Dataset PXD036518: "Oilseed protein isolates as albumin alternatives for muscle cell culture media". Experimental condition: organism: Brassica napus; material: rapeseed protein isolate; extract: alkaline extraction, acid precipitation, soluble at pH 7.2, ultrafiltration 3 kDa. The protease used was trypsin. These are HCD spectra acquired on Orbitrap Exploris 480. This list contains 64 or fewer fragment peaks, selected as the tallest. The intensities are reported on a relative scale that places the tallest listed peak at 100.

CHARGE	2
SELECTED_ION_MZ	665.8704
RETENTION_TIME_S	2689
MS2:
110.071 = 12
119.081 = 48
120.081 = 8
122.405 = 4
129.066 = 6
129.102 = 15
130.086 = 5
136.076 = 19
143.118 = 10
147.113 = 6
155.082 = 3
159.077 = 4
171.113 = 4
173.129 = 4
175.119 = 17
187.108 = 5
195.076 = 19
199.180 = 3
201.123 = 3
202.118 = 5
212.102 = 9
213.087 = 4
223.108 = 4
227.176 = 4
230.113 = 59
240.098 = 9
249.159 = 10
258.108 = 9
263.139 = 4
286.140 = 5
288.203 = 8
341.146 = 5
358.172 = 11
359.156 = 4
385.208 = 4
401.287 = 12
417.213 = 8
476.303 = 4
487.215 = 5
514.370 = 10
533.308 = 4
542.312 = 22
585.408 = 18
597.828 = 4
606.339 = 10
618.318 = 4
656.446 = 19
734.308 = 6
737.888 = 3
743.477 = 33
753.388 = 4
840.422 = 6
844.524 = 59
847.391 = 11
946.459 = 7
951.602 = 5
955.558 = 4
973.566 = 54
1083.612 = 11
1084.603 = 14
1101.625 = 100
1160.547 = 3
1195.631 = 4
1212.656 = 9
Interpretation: TQQETSAALLLR (prob. 99%)
Elemental formula: C56H99N17O20; Mass error: +0.8 ppm; Bonds covered: 10 of 11; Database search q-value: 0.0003; Protein: BnaA05g27200D protein (BnaA05g27200D, A0A078F604); Organism: Brassica napus; Neutral mass: 1329.726 Da
Matched peaks: y1 (175.12) | y2 (288.20) | y3 (401.29) | y4 (514.37) | y5 (585.41) | y6 (656.45) | y7 (743.48) | y8 (844.52) | y9 (973.57) | y10 (1101.63) | b2 (230.11) | b3 (358.17) | b4 (487.22) | y9-H2O (955.56) | y10-H2O (1083.61) | y10-NH3 (1084.60) | y10-H2O 2+ (542.31) | y11-NH3 (1212.66) | y11-H2O 2+ (606.34) | b2-H2O (212.10) | b2-NH3 (213.09) | b3-NH3 (341.15) | a2 (202.12) | SA internal (159.08) | LL-CO internal (199.18) | LL internal (227.18) | QE-H2O internal (240.10) | QE internal (258.11) | QET internal (359.16)